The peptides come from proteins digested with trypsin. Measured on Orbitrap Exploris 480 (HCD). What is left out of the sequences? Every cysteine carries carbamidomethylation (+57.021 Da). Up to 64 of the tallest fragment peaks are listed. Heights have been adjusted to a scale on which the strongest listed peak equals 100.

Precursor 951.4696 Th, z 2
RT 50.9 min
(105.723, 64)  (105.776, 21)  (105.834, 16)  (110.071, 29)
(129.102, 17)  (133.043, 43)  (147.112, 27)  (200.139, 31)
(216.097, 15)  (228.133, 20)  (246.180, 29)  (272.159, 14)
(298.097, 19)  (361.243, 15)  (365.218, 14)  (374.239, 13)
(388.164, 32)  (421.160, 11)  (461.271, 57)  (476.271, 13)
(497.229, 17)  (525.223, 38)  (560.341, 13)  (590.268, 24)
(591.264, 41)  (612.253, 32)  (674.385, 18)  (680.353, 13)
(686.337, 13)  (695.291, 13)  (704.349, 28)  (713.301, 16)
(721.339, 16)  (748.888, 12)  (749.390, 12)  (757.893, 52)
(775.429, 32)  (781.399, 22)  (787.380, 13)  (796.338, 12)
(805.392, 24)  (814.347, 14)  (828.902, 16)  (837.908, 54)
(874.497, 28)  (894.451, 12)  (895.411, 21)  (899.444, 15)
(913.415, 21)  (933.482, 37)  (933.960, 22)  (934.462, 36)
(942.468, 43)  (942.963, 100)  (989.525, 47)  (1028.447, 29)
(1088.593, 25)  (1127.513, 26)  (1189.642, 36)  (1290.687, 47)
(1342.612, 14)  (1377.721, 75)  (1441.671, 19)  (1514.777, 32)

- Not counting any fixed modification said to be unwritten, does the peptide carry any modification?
  Nope.

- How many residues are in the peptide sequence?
  17 residues in total.

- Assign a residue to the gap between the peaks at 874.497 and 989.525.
  The interval measures 115.028 and matches aspartate (D), residue mass 115.027.

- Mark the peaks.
  110.071 H immonium; 129.102 y1-18; 133.043 C(cam) immonium; 147.112 y1; 200.139 a2; 216.097 int. TN; 228.133 b2; 246.180 y2; 298.097 int. CH; 374.239 y3; 388.164 b3; 461.271 y4; 497.229 a4; 525.223 b4; 560.341 y5; 612.253 b5; 674.385 y6; 680.353 y13-18^2; 695.291 b6-18; 713.301 b6; 721.339 b13^2; 748.888 y14-18^2; 749.390 y14-18^2 isotope; 757.893 y14^2; 775.429 y7; 796.338 b7-18; 814.347 b7; 837.908 y15^2; 874.497 y8; 894.451 y16^2; 895.411 b8-18; 913.415 b8; 942.468 precursor-18^2; 942.963 precursor-17^2; 989.525 y9; 1028.447 b9; 1088.593 y10; 1127.513 b10; 1189.642 y11; 1290.687 y12; 1342.612 b12; 1377.721 y13; 1441.671 b13; 1514.777 y14

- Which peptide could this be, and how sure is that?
  NLCHSTTVDVTNVSQVK
Chance of being right: 99%

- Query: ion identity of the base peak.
  m/z 942.963 is labelled precursor-17^2, which refers to the whole peptide after loss of ammonia.

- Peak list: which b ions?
  b2, b3, b4, b5, b6, b7, b8, b9, b10, b12 and b13.

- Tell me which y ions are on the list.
  y1, y2, y3, y4, y5, y6, y7, y8, y9, y10, y11, y12, y13, y14, y15 and y16.

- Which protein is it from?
  Large ribosomal subunit protein bL35 (rpmI, A0A139KYL9, Bacteroides intestinalis), residues 43 to 59.